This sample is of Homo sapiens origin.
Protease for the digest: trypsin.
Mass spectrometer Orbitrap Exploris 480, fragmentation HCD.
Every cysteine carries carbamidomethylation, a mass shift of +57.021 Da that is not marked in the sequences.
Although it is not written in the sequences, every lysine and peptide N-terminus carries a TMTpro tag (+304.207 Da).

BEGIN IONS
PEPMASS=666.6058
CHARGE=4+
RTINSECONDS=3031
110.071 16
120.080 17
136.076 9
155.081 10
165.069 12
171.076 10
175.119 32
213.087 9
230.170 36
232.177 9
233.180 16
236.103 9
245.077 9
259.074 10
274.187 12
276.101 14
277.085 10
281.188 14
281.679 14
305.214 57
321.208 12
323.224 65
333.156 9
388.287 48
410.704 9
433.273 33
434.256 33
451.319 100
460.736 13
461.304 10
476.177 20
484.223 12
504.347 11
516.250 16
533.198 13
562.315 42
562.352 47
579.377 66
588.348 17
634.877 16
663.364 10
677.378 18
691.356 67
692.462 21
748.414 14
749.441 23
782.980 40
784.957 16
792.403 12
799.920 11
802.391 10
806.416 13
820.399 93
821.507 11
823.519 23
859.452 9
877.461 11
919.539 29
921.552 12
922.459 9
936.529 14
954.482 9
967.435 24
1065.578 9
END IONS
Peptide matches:
- QEEEM(ox)QAKEDELQK (prob. 99%)
Mods: oxidation on M5 | Monoisotopic mass: 2662.3941 Da | Share of listed intensity explained: 56% | Taxon: Homo sapiens
Explained peaks:
int. ED: 245.077
int. EM(ox)-18: 259.074
int. M(ox)Q: 276.101
int. EM(ox): 277.085
y2-17^2: 281.679
tag ion: 305.214
b1: 433.273
y1: 451.319
int. EM(ox)QA: 476.177
int. AK: 504.347
b2: 562.315
y2-17: 562.352
y2: 579.377
a3: 663.364
int. KED: 677.378
b3: 691.356
y3: 692.462
int. AKED: 748.414
y7^2: 749.441
y8^2: 784.957
a4: 792.403
b8^2: 799.920
b4-18: 802.391
int. KEDE: 806.416
b4: 820.399
y4: 821.507
y5: 936.529
b5: 967.435
y6: 1065.578